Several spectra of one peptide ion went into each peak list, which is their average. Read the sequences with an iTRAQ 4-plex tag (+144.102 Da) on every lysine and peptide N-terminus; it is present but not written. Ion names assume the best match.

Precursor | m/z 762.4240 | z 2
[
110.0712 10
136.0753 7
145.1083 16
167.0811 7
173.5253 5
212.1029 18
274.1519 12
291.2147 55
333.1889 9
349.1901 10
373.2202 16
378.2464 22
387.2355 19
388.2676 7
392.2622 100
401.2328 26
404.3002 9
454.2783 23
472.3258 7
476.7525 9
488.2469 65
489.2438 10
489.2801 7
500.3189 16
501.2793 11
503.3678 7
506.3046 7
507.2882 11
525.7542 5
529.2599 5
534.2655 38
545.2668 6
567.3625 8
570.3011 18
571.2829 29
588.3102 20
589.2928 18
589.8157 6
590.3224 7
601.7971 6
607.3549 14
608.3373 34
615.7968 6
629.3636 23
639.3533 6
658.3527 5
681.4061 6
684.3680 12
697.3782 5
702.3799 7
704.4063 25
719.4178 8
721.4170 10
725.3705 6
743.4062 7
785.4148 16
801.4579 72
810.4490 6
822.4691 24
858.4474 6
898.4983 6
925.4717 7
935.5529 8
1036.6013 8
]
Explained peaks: y1 +K at 291.2147; y2 +T at 392.2622; y3 +D at 507.2882; y4 +T at 608.3373; y5 +I at 721.4170; y6 +T at 822.4691; y7 +I at 935.5529; y8 +T at 1036.6013; b2 +ID at 373.2202; b3 +D at 488.2469; b4 +T at 589.2928; b5 +I at 702.3799; y3-H2O at 489.2801; y4-H2O at 590.3224; b4-H2O at 571.2829; b5-H2O at 684.3680; b6-H2O at 785.4148; b7-H2O at 898.4983; cleaved tag at 145.1083; b3 isotope at 489.2438
Best hit: IDDTITITDTK (prob. 99%)
Modified residues: only the fixed ones | Formula: C60[13C]6H114N14[15N]2O24 | Share of listed intensity explained: 45% | Bond coverage: 9 of 10 | Stretches of unproven order: I1-D2

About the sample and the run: The sample was sourced from Plasmodium falciparum. The fragments were produced by HCD.